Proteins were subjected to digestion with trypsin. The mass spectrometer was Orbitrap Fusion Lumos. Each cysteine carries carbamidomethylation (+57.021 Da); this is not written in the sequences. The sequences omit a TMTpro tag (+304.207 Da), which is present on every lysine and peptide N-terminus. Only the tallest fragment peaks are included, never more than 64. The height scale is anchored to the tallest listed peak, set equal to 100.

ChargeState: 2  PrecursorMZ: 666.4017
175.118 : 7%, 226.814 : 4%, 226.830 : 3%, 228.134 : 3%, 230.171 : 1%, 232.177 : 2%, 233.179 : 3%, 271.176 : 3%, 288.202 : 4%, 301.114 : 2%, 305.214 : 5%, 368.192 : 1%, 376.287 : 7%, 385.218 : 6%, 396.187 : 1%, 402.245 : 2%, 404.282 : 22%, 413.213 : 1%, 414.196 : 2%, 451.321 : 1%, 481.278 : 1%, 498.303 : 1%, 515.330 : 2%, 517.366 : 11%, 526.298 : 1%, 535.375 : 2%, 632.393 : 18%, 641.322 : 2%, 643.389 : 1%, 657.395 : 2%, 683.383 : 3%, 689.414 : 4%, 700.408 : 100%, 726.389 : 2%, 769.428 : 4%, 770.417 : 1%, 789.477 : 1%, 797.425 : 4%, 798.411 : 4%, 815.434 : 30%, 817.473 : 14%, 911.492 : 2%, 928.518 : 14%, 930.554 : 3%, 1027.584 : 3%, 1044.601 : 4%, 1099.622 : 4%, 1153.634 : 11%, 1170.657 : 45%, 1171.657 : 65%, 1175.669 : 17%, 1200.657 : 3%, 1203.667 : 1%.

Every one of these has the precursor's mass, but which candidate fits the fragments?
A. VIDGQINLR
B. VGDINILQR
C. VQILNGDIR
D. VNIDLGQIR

VIDGQINLR (A).

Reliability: very high, 99%
Peaks accounted for:
m/z 700.408: y6
m/z 815.434: y7
m/z 404.282: b1
m/z 632.393: b3
m/z 928.518: y8
m/z 817.473: b5
m/z 517.366: b2
m/z 376.287: a1
m/z 175.118: y1
m/z 385.218: y3-NH3
m/z 305.214: whole tag
m/z 1044.601: b7
m/z 798.411: y7-NH3
m/z 689.414: b4
m/z 797.425: y7-H2O
m/z 288.202: y2
m/z 683.383: y6-NH3
m/z 271.176: y2-NH3
m/z 228.134: IN internal
m/z 930.554: b6
m/z 515.330: y4
m/z 301.114: DGQ internal
m/z 402.245: y3
m/z 414.196: IDGQ internal
m/z 657.395: parent-H2O²⁺
m/z 911.492: y8-NH3
m/z 789.477: a5
m/z 413.213: GQIN internal
m/z 498.303: y4-NH3
m/z 643.389: y5